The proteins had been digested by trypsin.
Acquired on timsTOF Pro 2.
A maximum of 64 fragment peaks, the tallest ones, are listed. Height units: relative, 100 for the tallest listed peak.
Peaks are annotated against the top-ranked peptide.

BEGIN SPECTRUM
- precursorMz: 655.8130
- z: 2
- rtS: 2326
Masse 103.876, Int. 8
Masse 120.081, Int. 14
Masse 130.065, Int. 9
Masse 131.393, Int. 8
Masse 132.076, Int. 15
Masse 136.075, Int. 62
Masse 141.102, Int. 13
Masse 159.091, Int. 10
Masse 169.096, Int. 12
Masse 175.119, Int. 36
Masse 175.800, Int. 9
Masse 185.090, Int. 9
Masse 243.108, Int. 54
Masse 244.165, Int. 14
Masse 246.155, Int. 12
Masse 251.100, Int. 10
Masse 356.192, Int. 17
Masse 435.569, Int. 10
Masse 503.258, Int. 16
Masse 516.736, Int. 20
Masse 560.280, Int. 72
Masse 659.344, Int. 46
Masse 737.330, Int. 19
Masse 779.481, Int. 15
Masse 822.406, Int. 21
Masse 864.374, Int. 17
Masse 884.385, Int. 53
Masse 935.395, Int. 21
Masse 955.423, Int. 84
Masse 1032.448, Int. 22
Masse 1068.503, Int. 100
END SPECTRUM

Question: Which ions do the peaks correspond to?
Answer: 120.08 immonium F, 175.12 y1, 243.11 b2, 356.19 b3, 737.33 y6, 884.39 y7, 955.42 y8, 1068.50 y9

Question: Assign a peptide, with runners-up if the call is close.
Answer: NQLAFC[Carbamidomethyl]STVDR
Chance of being right: 99%

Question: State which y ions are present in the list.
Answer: y1, y6, y7, y8 and y9.